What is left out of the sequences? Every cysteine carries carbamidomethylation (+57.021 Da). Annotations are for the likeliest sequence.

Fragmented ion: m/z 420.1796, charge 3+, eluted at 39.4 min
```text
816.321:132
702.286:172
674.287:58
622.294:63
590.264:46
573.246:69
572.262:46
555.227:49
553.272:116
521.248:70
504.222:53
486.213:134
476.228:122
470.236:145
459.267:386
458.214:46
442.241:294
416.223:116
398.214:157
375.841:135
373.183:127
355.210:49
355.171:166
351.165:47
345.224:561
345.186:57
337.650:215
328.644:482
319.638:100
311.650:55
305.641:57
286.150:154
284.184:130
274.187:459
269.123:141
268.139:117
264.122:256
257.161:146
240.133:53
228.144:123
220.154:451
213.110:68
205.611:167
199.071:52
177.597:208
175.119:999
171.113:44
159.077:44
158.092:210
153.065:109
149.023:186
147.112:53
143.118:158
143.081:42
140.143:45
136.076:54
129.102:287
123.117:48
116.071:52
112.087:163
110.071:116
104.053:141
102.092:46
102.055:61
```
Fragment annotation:
- 175.119: y1 +R
- 274.187: y2 +V
- 345.224: y3 +A
- 459.267: y4 +N
- 286.150: b2 +ER
- 373.183: b3 +S
- 504.222: b4 +M
- 158.092: y1-NH3
- 257.161: y2-NH3
- 442.241: y4-NH3
- 268.139: b2-H2O
- 269.123: b2-NH3
- 355.171: b3-H2O
- 486.213: b4-H2O
- 573.246: b5-H3PO4
- 702.286: b6-H3PO4
- 102.055: a1
- 345.186: a3
- 476.228: a4
- 143.118: int(AV-CO)
- 171.113: int(AV)
- 104.053: M immonium
- 112.087: R-NH3 immonium
Assignment: ERSMS[Phospho]ENAVR [probable, 95%]
PTMs: phosphorylation on S5
Theoretical neutral mass: 1257.5173 Da
Error: -0.3 ppm
Protein: Mitochondrial fission factor (MFF, Q9GZY8)
Neutral mass: 1257.517 Da

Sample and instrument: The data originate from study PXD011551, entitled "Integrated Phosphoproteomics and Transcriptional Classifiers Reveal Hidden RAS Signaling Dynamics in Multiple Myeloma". Sample origin: Homo sapiens. Experimental condition: health: multiple myeloma; strain: AMO-1; extract: phosphopeptide enrichment (Fe3+-IMAC). Protein cleavage by trypsin. Measured on Q Exactive Plus (HCD).